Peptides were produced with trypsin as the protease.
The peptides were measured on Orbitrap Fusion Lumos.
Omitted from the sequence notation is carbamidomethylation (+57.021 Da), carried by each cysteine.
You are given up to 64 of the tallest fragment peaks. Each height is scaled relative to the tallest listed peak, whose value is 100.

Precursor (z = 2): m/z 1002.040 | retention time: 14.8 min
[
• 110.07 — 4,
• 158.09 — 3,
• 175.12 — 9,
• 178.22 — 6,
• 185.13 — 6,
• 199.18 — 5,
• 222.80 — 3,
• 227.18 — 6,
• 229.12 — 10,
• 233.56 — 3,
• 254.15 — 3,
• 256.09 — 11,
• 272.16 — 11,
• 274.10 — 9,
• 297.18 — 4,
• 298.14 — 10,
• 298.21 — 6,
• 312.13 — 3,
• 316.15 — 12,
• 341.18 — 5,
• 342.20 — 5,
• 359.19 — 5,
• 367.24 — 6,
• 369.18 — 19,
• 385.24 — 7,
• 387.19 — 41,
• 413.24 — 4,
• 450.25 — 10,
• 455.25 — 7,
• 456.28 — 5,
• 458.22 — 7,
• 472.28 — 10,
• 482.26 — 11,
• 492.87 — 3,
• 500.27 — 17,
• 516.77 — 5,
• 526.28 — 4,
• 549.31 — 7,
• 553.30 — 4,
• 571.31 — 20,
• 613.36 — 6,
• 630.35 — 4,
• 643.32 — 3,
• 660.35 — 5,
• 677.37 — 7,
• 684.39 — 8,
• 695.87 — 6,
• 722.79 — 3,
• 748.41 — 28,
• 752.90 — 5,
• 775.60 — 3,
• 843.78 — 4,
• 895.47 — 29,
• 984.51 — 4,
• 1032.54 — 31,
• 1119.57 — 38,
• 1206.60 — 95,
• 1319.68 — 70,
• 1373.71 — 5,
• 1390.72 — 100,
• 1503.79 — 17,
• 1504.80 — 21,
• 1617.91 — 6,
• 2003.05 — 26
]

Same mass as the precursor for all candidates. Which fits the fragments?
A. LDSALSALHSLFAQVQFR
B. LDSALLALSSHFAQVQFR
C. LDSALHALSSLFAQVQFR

Pick B, LDSALLALSSHFAQVQFR.

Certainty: 0.99
Identified fragments:
1390.72  y12
1206.60  y10
1319.68  y11
387.19  b4
1119.57  y9
1032.54  y8
895.47  y7
748.41  y6
1504.80  y13 isotope
369.18  b4-18
500.27  b5
1503.79  y13
316.15  b3
256.09  int(DSA-18)
272.16  int(SAL)
482.26  b5-18
472.28  a5
298.14  b3-18
229.12  b2
450.25  y3
274.10  int(DSA)
175.12  y1
684.39  b7
385.24  int(SALL)
677.37  y5
549.31  y4
298.21  int(ALL)
695.87  y12^2+
613.36  b6
185.13  int(AL)
227.18  int(LL)
1373.71  y12-17
359.19  a4
660.35  y11^2+
199.18  int(LL-28)
110.07  Imm-H
312.13  int(SSH)
158.09  y1-17
254.15  int(SAL-18)